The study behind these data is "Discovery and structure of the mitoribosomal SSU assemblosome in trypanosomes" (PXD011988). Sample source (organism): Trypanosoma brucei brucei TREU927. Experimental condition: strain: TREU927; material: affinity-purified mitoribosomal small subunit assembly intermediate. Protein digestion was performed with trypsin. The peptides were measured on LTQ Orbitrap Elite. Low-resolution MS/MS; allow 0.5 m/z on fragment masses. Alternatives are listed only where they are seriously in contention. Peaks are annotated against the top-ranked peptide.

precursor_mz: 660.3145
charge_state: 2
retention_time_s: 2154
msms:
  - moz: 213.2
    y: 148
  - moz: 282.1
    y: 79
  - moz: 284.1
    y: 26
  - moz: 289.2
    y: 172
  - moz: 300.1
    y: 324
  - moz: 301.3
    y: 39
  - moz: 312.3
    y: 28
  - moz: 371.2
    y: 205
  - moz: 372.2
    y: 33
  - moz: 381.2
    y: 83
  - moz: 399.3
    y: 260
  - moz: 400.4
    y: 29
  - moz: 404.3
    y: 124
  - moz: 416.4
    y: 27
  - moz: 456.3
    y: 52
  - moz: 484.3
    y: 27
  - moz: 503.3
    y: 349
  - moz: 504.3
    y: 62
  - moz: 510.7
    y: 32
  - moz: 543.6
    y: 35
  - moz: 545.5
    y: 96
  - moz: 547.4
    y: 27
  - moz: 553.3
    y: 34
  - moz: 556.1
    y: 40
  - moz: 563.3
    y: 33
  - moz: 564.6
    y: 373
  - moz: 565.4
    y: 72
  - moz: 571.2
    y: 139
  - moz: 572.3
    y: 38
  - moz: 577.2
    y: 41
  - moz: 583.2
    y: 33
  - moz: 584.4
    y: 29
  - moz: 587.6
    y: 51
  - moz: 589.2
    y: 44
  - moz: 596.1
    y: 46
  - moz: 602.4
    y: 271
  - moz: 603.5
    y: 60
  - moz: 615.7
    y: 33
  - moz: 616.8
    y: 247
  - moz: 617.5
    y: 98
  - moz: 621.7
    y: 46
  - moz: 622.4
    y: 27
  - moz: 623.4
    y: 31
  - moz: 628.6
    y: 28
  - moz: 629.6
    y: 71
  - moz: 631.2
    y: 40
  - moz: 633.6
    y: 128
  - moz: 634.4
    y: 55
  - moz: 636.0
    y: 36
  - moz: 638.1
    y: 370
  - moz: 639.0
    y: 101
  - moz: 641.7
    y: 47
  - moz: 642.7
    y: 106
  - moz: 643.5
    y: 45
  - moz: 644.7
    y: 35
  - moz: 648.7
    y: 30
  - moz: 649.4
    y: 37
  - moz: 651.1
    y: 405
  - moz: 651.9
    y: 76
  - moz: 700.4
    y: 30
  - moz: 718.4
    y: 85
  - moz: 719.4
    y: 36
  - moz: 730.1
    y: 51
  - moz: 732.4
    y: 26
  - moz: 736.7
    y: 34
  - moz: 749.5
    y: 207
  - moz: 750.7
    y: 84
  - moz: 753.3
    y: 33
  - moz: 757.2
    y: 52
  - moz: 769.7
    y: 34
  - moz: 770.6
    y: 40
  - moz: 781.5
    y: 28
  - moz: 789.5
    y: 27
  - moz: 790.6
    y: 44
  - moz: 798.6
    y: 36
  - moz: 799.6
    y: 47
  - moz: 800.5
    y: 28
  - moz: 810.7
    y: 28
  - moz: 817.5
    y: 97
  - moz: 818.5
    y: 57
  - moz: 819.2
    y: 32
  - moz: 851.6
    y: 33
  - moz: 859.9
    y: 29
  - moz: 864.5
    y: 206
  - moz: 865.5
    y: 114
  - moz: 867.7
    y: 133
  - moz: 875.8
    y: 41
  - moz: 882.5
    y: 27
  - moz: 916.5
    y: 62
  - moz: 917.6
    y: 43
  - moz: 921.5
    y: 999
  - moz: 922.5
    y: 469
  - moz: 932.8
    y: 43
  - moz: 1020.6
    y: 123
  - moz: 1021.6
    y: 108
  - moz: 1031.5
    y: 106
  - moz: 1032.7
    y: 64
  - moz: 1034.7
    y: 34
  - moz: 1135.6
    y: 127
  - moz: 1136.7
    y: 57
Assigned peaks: 282.1 = b3-H2O | 289.2 = y3 | 300.1 = b3 | 371.2 = a4 | 381.2 = b4-H2O | 399.3 = b4 | 400.4 = b4 13C | 404.3 = y4 | 456.3 = b5 | 503.3 = y5 | 504.3 = y5 13C | 553.3 = b6-H2O | 571.2 = b6 | 572.3 = b6 13C | 602.4 = y6 | 603.5 = y6 13C | 651.1 = precursor-H2O(2+) | 700.4 = b7-H2O | 718.4 = b7 | 719.4 = b7 13C | 732.4 = y7-NH3 | 749.5 = y7 | 750.7 = y7 13C | 817.5 = b8 | 818.5 = b8 13C | 864.5 = y8 | 865.5 = y8 13C | 916.5 = b9 | 917.6 = b9 13C | 921.5 = y9 | 922.5 = y9 13C | 1020.6 = y10 | 1031.5 = b10 | 1032.7 = b10 13C | 1135.6 = y11 | 1136.7 = y11 13C
Interpretation: SPDVGDFVVDGGR (prob. 99%)
Mods: none; Calculated monoisotopic mass: 1318.6153 Da; Precursor mass error: -0.7 ppm; Share of listed intensity explained: 59%; Bond coverage: 9 of 12; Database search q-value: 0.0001; Source protein: TRUD domain-containing protein (Tb10.389.1490, Q389B8); Protein's organism: Trypanosoma brucei; Measured neutral mass: 1318.614 Da